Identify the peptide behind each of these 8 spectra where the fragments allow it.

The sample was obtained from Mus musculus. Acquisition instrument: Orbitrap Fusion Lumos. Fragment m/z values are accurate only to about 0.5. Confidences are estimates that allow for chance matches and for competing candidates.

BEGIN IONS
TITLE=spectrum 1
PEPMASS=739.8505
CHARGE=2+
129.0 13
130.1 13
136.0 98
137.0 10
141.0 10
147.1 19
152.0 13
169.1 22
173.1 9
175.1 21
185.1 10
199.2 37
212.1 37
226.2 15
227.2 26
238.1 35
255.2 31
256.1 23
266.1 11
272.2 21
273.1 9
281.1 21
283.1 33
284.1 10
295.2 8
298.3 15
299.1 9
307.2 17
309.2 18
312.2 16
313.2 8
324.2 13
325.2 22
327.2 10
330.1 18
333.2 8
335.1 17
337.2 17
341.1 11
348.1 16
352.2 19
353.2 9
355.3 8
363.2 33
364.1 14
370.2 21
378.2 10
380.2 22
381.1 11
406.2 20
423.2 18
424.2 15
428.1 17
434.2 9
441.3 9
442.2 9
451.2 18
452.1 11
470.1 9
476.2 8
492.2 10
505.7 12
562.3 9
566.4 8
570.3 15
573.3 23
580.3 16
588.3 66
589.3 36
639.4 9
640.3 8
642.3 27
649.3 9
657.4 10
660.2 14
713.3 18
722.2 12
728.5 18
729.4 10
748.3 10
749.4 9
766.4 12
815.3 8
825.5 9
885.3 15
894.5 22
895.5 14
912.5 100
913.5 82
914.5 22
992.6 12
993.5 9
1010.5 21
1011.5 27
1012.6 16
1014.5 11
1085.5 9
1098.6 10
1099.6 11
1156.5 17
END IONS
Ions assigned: y10-H3PO4 (912.5); y6 (588.3); b3 (212.1); b4 (283.1); a4 (255.2); y11-H3PO4 (1011.5); b5 (370.2); y10 (1010.5); b5-H2O (352.2); y1 (147.1); y8-H3PO4 (728.5); b6-H2O (451.2); y11-H3PO4 isotope (1012.6); y6-H2O (570.3); y1-NH3 (130.1); y7-H3PO4 (657.4); y8-H3PO4 isotope (729.4); y12-H3PO4 (1098.6); y4 (434.2); y3 (333.2); b7 (566.4); y9-H3PO4 (815.3)
Call: GGPASVPSAS[+79.9663]PGTSVK
Estimated probability: 99%
Next best: nothing close

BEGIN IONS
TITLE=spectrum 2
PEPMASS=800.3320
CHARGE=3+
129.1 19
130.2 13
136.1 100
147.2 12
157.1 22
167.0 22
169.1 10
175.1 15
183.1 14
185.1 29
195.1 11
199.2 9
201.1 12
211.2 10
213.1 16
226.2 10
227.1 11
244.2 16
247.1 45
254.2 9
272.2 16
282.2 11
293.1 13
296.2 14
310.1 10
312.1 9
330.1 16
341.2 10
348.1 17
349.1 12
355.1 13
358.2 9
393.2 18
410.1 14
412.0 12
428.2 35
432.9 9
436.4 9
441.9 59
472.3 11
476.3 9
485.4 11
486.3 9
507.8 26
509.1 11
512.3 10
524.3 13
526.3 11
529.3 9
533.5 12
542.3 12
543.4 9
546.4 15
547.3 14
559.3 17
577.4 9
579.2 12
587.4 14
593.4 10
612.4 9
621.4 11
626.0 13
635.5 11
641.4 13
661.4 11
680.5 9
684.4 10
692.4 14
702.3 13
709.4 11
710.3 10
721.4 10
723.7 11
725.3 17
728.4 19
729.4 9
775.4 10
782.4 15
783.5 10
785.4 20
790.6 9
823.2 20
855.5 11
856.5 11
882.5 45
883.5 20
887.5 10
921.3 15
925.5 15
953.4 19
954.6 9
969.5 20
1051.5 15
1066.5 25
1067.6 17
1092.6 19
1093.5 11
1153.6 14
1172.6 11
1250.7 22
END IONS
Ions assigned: y10²⁺ (441.9); y10 (882.5); y12 (1066.5); y1-H2O or b3-H3PO4²⁺ (157.1); y14 (1250.7); y11 (969.5); y9 (785.4); y10 isotope (883.5); y8 (728.4); y9²⁺ or b3-H2O (393.2); y12 isotope (1067.6); b2 (244.2); y2 (272.2); b9-H3PO4 (1051.5); y1 (175.1); y13 (1153.6); y7 (641.4); y14²⁺ (626.0); y11²⁺ (485.4); b9-H3PO4²⁺ (526.3); b2-H2O (226.2); y2-H2O (254.2); y8 isotope (729.4); y13²⁺ (577.4)
Call: SRS[+79.9663]PS[+79.9663]PS[+79.9663]PLPSPSPGSGPSAGPR
Estimated probability: 90%
Next best: nothing close

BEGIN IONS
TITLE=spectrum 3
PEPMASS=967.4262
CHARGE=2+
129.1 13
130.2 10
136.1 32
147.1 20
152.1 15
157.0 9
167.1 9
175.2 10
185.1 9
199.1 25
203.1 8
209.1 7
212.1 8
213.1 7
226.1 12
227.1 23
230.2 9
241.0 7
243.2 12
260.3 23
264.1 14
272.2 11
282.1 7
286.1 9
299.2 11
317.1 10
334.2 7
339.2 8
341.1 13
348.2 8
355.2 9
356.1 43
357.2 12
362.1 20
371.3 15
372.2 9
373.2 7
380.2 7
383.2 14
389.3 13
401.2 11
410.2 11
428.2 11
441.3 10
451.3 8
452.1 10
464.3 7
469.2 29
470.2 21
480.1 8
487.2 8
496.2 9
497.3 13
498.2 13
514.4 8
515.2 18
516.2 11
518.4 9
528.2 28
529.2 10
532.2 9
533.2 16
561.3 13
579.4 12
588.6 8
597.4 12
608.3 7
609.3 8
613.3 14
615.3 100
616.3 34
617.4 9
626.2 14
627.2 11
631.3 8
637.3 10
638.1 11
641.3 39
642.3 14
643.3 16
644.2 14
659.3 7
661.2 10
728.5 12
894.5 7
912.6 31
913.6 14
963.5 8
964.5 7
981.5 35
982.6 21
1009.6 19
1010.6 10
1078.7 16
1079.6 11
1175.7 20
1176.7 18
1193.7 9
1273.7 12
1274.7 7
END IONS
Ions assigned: y5 (615.3); y9-H3PO4 (981.5); y5 isotope (616.3); y8 (912.6); b2-H2O (199.1); y2 (260.3); y9-H3PO4 isotope (982.6); y11-H3PO4 (1175.7); y1 (147.1); b5-H2O (515.2); y10-H3PO4 (1078.7); b5 (533.2); b6-H2O (643.3); y3-H2O (371.3); y8 isotope (913.6); y1-H2O (129.1); y3 (389.3); y2-NH3 (243.2); y5-H2O (597.4); y6 (728.5); y11 (1273.7); b4-H2O (401.2); y11²⁺ (637.3); b6 (661.2); y4 (518.4); b3-H2O (286.1); y11 isotope (1274.7); y8-H2O (894.5)
Call: ESSDNQPPS[+79.9663]PSLPEELK
Estimated probability: 95%
Next best: nothing close

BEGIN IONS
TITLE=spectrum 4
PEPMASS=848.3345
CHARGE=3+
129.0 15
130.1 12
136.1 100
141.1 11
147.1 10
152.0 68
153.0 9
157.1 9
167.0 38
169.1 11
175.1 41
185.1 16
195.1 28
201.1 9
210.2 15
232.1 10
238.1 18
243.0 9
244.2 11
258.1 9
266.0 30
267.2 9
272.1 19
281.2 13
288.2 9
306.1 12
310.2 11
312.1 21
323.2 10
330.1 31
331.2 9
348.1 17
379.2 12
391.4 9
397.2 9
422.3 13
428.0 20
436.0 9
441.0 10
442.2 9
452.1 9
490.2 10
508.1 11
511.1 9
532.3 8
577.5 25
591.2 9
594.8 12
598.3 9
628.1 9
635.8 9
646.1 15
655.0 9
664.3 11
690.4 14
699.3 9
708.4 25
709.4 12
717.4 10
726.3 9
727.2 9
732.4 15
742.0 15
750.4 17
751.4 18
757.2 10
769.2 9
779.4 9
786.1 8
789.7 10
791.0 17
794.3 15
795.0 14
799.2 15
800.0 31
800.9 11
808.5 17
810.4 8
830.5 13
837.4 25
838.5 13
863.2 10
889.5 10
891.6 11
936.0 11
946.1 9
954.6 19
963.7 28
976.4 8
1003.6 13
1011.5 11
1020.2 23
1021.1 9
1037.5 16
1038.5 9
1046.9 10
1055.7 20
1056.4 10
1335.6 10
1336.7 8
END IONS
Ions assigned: y1 (175.1); y7 (837.4); y6 (708.4); y20-H3PO4²⁺ (1020.2); y21-H3PO4²⁺ (1055.7); b3-H3PO4 (238.1); y9 (1037.5); y6-H2O (690.4); y7 isotope (838.5); a9 (830.5); b5-H3PO4 (422.3); y6 isotope (709.4); y17-H3PO4²⁺ (891.6); b2-H3PO4 (141.1); b7 (664.3); y13²⁺ (717.4); y13-H3PO4 (1335.6); y4 (490.2); y9 isotope (1038.5); y1-H2O (157.1); y13-H3PO4 isotope (1336.7)
Call: AS[+79.9663]PALGSGHHDGS[+79.9663]GDSLEMSSLDR
Estimated probability: 75%
Next best: ASPALGS[+79.9663]GHHDGS[+79.9663]GDSLEMSSLDR - 10%; AS[+79.9663]PALGSGHHDGSGDS[+79.9663]LEMSSLDR - 10%

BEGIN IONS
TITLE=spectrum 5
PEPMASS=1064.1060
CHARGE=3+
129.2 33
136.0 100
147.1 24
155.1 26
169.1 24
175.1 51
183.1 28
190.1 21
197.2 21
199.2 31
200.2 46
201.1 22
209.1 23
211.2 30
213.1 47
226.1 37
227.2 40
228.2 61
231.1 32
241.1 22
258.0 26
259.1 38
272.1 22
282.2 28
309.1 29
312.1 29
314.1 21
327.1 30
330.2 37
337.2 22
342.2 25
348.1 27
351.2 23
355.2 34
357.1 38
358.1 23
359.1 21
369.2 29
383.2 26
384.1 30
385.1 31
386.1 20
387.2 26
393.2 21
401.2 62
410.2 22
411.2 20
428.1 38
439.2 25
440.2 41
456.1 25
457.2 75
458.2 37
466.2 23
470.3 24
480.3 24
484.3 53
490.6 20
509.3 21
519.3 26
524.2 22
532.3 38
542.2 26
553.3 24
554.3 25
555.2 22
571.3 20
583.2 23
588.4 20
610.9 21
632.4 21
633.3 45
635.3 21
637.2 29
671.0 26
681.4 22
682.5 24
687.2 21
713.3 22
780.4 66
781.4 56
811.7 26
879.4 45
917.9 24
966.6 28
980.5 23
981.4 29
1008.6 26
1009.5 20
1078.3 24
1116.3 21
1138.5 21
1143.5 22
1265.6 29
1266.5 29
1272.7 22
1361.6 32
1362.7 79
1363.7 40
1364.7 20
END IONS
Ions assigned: none
Call: no reliable match

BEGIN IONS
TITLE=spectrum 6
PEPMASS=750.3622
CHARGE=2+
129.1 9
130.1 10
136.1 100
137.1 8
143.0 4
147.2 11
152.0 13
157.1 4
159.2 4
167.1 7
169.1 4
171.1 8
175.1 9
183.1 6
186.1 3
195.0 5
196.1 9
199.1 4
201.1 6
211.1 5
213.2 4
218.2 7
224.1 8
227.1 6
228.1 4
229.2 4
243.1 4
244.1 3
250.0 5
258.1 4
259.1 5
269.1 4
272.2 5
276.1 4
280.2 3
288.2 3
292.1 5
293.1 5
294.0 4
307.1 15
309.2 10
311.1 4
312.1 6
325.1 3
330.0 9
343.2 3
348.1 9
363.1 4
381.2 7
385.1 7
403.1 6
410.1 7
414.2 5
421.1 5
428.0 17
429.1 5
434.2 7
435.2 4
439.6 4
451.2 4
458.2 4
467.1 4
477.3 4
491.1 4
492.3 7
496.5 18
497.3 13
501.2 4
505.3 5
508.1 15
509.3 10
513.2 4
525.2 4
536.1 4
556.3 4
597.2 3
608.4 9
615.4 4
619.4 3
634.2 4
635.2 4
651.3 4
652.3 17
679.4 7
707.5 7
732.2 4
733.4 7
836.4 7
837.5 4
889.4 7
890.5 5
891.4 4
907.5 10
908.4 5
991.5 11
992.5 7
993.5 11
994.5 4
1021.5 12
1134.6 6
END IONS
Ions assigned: imm. Y (136.1); y9 or b10-H3PO4 (1021.5); b9 (991.5); y1 (147.2); y4 (509.3); y8 (907.5); y1-NH3 (130.1); y1-H2O (129.1); b3-H2O (348.1); y5 (608.4); b2-H3PO4 (171.1); y7 (836.4); y2 (218.2); y6 (707.5); b9 isotope (992.5); y10 (1134.6); y2-NH3 (201.1); y8 isotope (908.4); a4 (451.2); y7 isotope (837.5); b2 (269.1)
Call: TS[+79.9663]PLNAEVVQYAK
Estimated probability: 90%
Next best: T[+79.9663]SPLNAEVVQYAK - 5%

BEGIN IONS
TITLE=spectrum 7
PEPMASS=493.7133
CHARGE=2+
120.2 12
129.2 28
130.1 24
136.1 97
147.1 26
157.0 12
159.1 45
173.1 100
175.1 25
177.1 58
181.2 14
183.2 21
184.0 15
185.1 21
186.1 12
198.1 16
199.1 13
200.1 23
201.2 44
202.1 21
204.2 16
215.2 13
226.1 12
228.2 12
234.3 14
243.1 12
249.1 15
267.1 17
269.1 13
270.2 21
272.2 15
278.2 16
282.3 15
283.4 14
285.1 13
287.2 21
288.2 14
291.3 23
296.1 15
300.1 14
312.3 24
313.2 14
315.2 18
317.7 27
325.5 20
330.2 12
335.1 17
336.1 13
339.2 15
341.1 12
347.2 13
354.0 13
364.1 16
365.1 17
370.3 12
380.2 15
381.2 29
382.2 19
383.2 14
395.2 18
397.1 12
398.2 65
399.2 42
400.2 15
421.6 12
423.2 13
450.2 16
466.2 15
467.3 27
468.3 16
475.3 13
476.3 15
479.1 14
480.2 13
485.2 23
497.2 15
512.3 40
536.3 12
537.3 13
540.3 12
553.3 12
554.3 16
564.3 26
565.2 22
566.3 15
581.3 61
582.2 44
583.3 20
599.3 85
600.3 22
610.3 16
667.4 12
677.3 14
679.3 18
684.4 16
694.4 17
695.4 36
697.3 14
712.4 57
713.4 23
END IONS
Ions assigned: a2 (173.1); b6-H3PO4 (599.3); b4-H2O (398.2); y2 (177.1); b7-H3PO4 (712.4); b2 (201.2); b7-H3PO4 isotope (713.4); b6-H3PO4 isotope (600.3); b3-H2O (270.2); b2-H2O (183.2); b6-H2O (679.3); b6 (697.3)
Call: SLSQS[+79.9663]NLAS
Estimated probability: 85%
Next best: SLS[+79.9663]QSNLAS - 15%

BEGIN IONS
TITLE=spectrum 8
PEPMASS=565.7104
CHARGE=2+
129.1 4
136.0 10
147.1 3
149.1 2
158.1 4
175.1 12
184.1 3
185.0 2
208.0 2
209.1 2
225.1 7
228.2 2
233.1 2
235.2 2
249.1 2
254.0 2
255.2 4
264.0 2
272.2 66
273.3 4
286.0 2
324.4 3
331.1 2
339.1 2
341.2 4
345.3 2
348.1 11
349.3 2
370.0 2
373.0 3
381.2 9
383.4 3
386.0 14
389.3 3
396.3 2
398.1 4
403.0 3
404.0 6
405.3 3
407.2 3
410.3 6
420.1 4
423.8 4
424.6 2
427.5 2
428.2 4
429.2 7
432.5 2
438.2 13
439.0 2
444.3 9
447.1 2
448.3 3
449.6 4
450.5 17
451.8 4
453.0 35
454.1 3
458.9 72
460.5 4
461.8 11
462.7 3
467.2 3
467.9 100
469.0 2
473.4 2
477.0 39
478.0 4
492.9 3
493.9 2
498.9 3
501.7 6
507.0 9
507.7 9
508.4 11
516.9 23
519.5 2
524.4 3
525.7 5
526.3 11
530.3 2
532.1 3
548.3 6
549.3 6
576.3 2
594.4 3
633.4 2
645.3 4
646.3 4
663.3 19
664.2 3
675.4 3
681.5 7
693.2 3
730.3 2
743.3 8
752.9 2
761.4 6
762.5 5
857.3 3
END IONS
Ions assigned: y2 (272.2); prec-H3PO4²⁺ (516.9); b4 (438.2); y1 (175.1); y4 (526.3); b3 (381.2); b2 (225.1); b7-H3PO4 (761.4); y4-H3PO4 (428.2); y1-NH3 (158.1); y3-H3PO4 (341.2); y5 (693.2); b6-H3PO4 (594.4)
Call: SHRGS[+79.9663]SS[+79.9663]PR
Estimated probability: 95%
Next best: nothing close